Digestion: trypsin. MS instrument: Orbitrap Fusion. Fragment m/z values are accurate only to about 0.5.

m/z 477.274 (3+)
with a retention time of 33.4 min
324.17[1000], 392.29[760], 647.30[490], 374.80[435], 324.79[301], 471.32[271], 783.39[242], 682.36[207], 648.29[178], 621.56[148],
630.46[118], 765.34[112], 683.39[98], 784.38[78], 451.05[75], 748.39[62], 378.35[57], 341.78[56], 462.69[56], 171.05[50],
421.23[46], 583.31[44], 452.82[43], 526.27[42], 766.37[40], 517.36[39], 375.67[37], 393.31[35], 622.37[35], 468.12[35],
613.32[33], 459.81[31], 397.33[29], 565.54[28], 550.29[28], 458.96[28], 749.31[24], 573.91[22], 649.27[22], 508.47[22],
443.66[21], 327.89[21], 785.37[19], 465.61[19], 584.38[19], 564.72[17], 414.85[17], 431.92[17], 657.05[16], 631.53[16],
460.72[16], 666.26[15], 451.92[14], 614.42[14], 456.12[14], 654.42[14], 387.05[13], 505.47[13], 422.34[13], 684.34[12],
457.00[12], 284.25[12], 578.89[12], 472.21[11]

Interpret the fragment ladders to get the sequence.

Charge 3+ and m/z 477.274 put the neutral mass of the precursor at 1428.800 Da.

y ladder, starting at 19.018 for water plus a proton, read from the C-terminus:
y 421.23: +402.21 = an unread stretch
y 550.29: +129.06 = E
y 647.30: +97.01 = P
y 748.39: +101.09 = T
Gap between the last y ion and the whole peptide (MH+): 681.42 = an unread stretch

b series, reading in from the N-terminus, initial value a proton (1.007):
b2 171.05: +170.04 = a gap, perhaps A + V, or G + L/I
b4 397.33: +226.28 = a gap, perhaps E + P, or L/I + L/I
b5 526.27: +128.94 = E
b6 583.31: +57.04 = G
b7 682.36: +99.05 = V
b8 783.39: +101.03 = T

Together the steps give [170.04][226.28]EGVTPE[402.21], with each open stretch written as its mass.

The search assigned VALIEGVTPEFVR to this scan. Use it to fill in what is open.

170.04 = VA (calculated 170.106)
226.28 = LI (calculated 226.168)
402.21 = FVR (calculated 402.238)
Calculated mass 1428.798 Da; observed 1428.800 Da.

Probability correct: 99%
Ion assignments: [(421.23, "y3"), (550.29, "y4"), (647.30, "y5"), (324.17, "y5^2"), (748.39, "y6"), (374.80, "y6^2"), (452.82, "y8^2"), (517.36, "y9^2"), (573.91, "y10^2"), (630.46, "y11^2"), (171.05, "b2"), (397.33, "b4"), (526.27, "b5"), (583.31, "b6"), (682.36, "b7"), (341.78, "b7^2"), (783.39, "b8"), (392.29, "b8^2"), (621.56, "y11-H2O^2"), (765.34, "b8-H2O"), (471.32, "p-H2O^3"), (422.34, "y3 isotope"), (584.38, "b6 isotope"), (648.29, "y5 isotope"), (683.39, "b7 isotope"), (749.31, "y6 isotope"), (766.37, "b8-H2O isotope"), (784.38, "b8 isotope")]